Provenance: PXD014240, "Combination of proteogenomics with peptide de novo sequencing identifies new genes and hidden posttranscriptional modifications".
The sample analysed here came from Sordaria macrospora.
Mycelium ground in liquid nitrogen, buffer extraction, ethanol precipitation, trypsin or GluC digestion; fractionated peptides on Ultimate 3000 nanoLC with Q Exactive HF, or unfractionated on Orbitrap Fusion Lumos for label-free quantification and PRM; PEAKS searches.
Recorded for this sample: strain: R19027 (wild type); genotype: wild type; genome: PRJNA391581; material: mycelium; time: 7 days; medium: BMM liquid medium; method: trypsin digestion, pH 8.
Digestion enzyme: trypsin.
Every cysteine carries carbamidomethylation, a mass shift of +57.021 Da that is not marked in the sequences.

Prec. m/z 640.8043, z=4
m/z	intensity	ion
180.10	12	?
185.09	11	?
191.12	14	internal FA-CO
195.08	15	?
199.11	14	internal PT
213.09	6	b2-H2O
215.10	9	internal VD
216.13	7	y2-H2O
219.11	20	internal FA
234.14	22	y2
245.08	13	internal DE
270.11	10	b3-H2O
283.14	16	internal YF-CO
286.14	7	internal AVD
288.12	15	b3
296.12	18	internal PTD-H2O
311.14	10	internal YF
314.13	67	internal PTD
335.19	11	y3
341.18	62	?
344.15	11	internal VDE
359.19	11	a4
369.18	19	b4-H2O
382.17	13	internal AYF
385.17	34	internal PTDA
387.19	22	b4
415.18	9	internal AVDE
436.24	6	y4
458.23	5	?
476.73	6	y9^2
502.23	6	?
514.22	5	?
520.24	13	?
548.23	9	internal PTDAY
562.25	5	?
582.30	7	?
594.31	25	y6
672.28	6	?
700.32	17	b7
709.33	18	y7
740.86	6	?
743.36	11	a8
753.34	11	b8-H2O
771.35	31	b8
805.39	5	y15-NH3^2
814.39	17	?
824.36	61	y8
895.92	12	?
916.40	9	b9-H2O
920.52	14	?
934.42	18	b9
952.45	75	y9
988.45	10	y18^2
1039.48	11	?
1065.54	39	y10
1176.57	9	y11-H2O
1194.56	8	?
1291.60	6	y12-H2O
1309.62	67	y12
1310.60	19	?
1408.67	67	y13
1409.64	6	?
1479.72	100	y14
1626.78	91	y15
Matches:
1. ETGVPTDAYFAVDEIKDDGTTTSK (confidence 0.99)
PTMs: none; Elemental formula: C110H170N26O44; Monoisotopic mass: 2559.1864 Da; Share of listed intensity explained: 82%; Cleavages seen: 17 of 23; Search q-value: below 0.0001; Source protein: MPN domain-containing protein (SMACR_02307, A0A8S9A0N4); Residues: 138-161; Precursor neutral mass: 2559.188 Da